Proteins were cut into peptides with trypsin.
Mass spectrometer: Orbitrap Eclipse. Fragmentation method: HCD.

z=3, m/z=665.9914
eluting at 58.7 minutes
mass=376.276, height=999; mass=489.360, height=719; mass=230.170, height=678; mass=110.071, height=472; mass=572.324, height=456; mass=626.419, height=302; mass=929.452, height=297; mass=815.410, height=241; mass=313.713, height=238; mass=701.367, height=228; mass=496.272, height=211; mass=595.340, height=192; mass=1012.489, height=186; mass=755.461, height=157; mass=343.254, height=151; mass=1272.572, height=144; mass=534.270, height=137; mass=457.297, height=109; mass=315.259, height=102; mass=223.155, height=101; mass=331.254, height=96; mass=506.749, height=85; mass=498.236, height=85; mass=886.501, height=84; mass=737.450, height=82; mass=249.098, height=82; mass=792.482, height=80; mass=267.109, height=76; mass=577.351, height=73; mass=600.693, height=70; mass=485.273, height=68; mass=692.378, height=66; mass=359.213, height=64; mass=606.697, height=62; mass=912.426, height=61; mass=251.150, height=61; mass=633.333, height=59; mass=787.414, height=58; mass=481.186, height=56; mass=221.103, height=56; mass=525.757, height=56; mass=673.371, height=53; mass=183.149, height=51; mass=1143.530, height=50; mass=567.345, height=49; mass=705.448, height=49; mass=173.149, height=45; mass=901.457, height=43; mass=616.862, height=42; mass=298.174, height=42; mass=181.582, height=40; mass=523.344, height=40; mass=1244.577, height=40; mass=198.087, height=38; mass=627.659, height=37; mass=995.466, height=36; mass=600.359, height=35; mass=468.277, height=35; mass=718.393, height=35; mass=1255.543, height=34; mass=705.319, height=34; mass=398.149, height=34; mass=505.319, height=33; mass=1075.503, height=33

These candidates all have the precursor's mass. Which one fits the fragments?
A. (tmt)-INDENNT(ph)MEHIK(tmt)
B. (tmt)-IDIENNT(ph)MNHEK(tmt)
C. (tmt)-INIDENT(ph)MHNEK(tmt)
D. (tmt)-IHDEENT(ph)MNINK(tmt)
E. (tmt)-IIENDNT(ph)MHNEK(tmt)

Answer: A
b and y ions matched to peaks: 12 for A, 3 for B, 4 for C, 6 for D and 3 for E.

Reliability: almost certain, 99%
Interpreted peaks: 110.071 imm H, 223.155 internal HI-CO, 230.170 tag ion, 249.098 internal EH-H2O, 251.150 internal HI, 267.109 internal EH, 313.713 y_3(2+), 315.259 a_1, 343.254 b_1, 376.276 y_1, 398.149 internal MEH, 457.297 b_2, 485.273 y_6-H3PO4(2+), 489.360 y_2, 572.324 b_3, 626.419 y_3, 633.333 parent-H3PO4(3+), 673.371 a_4, 701.367 b_4, 705.319 b_10-H3PO4(2+), 737.450 y_4-H2O, 755.461 y_4, 787.414 a_5, 815.410 b_5, 886.501 y_5, 901.457 a_6, 912.426 b_6-NH3, 929.452 b_6, 1012.489 b_7-H3PO4, 1143.530 b_8-H3PO4, 1272.572 b_9-H3PO4